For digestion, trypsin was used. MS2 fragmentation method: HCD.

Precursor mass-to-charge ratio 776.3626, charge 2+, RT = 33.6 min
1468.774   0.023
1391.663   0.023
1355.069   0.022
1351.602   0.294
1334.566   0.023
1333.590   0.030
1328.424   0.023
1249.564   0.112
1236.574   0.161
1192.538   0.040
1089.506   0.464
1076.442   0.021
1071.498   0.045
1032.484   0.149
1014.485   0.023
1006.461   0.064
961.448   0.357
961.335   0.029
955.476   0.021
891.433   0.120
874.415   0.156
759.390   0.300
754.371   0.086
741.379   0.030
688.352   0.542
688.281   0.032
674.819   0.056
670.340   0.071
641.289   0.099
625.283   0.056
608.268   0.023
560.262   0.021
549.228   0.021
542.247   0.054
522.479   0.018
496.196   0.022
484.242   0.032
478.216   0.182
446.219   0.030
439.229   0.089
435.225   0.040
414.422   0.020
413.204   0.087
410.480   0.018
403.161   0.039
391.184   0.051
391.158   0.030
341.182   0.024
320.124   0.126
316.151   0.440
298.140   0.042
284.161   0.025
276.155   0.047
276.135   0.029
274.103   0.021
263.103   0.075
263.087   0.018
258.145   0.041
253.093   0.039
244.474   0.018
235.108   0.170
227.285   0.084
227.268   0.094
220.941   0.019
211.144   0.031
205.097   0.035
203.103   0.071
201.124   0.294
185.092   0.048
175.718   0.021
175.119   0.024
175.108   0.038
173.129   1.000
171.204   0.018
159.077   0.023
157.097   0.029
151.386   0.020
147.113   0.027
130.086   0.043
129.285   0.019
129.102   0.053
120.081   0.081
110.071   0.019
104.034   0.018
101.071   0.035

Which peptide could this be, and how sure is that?
TVDFGASDAPLSDEK
Certainty: 99%

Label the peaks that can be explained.
147.113: y1 | 276.155: y2 | 391.184: y3 | 478.216: y4 | 688.352: y6 | 759.390: y7 | 874.415: y8 | 961.448: y9 | 1032.484: y10 | 1089.506: y11 | 1236.574: y12 | 1351.602: y13 | 201.124: b2 | 316.151: b3 | 129.102: y1-H2O | 130.086: y1-NH3 | 258.145: y2-H2O | 670.340: y6-H2O | 741.379: y7-H2O | 1071.498: y11-H2O | 1333.590: y13-H2O | 1334.566: y13-NH3 | 298.140: b3-H2O | 173.129: a2 | 159.077: int(AS) | 205.097: int(FG) | 211.144: int(PL) | 235.108: int(DF-CO) | 263.103: int(DF) | 274.103: int(ASD) | 276.135: int(FGA) | 320.124: int(DFG) | 413.204: int(PLSD) | 542.247: int(PLSDE) | 120.081: Imm-F

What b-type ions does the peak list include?
b2 and b3.

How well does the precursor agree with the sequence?
With a calculated m/z of 776.3623, the error comes to +0.4 ppm.

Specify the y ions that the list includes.
y1, y2, y3, y4, y6, y7, y8, y9, y10, y11, y12 and y13.

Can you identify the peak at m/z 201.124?
At m/z 201.124: b2, corresponding to the first 2 residues (TV), charge 1+.